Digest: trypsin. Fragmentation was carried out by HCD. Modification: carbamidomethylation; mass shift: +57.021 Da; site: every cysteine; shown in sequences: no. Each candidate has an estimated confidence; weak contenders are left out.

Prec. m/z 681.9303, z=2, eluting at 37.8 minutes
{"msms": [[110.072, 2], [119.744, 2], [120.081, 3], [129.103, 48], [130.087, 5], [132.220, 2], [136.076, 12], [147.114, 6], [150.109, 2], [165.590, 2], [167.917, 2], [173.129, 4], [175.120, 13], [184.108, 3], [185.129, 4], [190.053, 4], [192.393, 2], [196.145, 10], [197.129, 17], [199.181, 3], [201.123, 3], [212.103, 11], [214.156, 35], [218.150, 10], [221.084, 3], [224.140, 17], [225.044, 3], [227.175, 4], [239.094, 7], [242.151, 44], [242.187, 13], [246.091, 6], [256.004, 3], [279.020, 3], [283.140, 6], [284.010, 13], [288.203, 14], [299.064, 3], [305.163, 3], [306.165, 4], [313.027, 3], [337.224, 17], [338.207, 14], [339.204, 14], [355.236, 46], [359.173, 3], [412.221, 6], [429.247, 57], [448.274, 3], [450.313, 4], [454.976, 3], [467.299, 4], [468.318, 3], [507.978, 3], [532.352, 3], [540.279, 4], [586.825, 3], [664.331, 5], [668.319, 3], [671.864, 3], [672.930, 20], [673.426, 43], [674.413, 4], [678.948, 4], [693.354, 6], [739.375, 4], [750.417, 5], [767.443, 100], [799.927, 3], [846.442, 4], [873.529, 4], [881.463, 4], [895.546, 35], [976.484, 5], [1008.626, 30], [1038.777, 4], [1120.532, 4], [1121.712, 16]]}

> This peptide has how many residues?
Number of residues: 12.

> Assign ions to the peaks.
y1-H2O+ at 129.103, y1-NH3+ at 130.087, y1+ at 147.114, int. PN-CO at 184.108, int. LI-CO at 199.181, y2-NH3+ at 201.123, int. PN at 212.103, a2+ at 214.156, y2+ at 218.150, b2-H2O+ at 224.140, int. LI at 227.175, b2+ at 242.151, int. IK at 242.187, int. PNA at 283.140, b3-H2O+ at 337.224, b3-NH3+ at 338.207, int. PLQ at 339.204, b3+ at 355.236, y4-NH3+ at 412.221, y4+ at 429.247, y8++ at 448.274, b4-H2O+ at 450.313, int. KPLQ at 467.299, b4+ at 468.318, y5-NH3+ at 540.279, parent-H2O++ at 672.930, y7-NH3+ at 750.417, y7+ at 767.443, y8+ at 895.546, y9+ at 1008.626, y10+ at 1121.712

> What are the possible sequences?
QLIIKPLQPNAK
Estimated confidence: 99%

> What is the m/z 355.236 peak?
m/z 355.236 corresponds to b3+, i.e. the first 3 residues (QLI), charge 1+.

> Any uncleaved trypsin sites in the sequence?
None present.

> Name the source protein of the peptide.
Intraflagellar transport protein 80 homolog (IFT80, Q9P2H3), residues 169 to 180.

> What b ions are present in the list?
b2, b3 and b4.